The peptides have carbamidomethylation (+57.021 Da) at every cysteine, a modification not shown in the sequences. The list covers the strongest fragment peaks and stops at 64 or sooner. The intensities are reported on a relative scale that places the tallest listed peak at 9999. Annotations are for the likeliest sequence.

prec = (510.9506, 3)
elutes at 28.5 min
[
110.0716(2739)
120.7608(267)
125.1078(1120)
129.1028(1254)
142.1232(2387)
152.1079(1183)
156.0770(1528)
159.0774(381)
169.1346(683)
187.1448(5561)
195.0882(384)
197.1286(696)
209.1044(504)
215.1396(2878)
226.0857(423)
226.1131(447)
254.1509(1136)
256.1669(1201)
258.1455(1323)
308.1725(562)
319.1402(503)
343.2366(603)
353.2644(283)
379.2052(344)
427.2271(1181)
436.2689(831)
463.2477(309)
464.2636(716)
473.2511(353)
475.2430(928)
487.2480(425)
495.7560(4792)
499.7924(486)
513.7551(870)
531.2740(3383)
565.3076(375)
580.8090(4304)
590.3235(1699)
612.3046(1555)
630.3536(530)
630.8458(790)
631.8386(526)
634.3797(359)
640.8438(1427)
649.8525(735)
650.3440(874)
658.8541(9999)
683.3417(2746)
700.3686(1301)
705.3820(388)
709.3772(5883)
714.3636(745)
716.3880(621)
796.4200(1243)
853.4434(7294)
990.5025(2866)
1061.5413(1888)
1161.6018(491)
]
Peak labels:
  110.0716 imm. H
  156.0770 y1
  159.0774 int(TG)
  187.1448 a2
  195.0882 int(HG)
  197.1286 b2-H2O
  209.1044 int(AH)
  215.1396 b2
  254.1509 b3-H2O
  256.1669 int(GVV)
  258.1455 int(TGV)
  308.1725 int(VAH)
  319.1402 y2
  427.2271 y7++
  473.2511 y13+++
  475.2430 y3
  487.2480 y8-NH3++
  495.7560 y8++
  531.2740 y9++
  580.8090 y10++
  612.3046 y4
  650.3440 y12-NH3++
  658.8541 y12++
  683.3417 y5
  700.3686 y13-H2O++
  709.3772 y13++
  796.4200 y6
  853.4434 y7
  990.5025 y8
  1061.5413 y9
Plausible peptides:
1. LTGVVAHGLAHRYH: 99%
Mods: none
Calculated monoisotopic mass: 1529.8215 Da
Precursor mass error: +5.5 ppm
Matched intensity: 77%
Bond coverage: 12 of 13
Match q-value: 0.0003
Protein's organism: Pogona vitticeps
Order taken from the database: G3-V4

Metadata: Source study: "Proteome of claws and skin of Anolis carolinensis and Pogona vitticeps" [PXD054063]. The study covers Anolis carolinensis and Pogona vitticeps. Sample conditions: material: back skin. The digesting enzyme was trypsin. The instrument in this experiment was Orbitrap Exploris 480; ions were fragmented by HCD.